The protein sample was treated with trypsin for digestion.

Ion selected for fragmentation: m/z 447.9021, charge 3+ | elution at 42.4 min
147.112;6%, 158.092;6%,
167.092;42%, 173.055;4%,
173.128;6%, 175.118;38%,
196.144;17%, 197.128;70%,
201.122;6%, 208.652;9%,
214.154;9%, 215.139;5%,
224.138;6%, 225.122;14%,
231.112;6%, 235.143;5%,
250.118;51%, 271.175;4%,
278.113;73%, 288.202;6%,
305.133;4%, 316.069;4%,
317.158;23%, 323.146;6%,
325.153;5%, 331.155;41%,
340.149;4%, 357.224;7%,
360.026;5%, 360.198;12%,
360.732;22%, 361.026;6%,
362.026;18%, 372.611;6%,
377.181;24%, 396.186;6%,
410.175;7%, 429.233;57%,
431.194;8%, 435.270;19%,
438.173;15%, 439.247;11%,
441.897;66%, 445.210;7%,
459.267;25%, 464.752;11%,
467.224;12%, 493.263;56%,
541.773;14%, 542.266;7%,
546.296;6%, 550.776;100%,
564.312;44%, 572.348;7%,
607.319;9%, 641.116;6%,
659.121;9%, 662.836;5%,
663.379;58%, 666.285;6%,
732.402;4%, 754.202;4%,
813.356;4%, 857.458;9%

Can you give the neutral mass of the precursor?
Taking the proton mass 1.00728 off the m/z and then multiplying by 3 gives 1340.684 Da.

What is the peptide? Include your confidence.
QLDGAH(cam)VEFLR
P(correct): 90%

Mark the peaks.
y1-NH3	158.092
internal-DG	173.055
y1	175.118
a2	214.154
b2-H2O	224.138
b2-NH3	225.122
y2-NH3	271.175
y2	288.202
internal-GAH(cam)	323.146
b6-H2O²⁺	331.155
b3-NH3	340.149
b4-H2O	396.186
y6²⁺	429.233
y3	435.270
internal-DGAH(cam)	438.173
parent-H2O³⁺	441.897
b8-H2O²⁺	445.210
y7²⁺	464.752
b5-H2O	467.224
y8²⁺	493.263
y9-H2O²⁺	541.773
y9-NH3²⁺	542.266
y4-H2O	546.296
y9²⁺	550.776
y4	564.312
y10²⁺	607.319
y5	663.379
y6	857.458

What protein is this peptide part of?
Phospho-2-dehydro-3-deoxyheptonate aldolase 2, chloroplastic (DHS2, Q00218), residues 318 to 328 (not unique: other genes encoding it, 9).

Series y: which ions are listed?
y1, y2, y3, y4, y5, y6, y7, y8, y9 and y10.

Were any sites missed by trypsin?
It has none.

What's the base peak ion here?
It is y9²⁺ at m/z 550.776: the last 9 residues (DGAHVEFLR), charge 2+.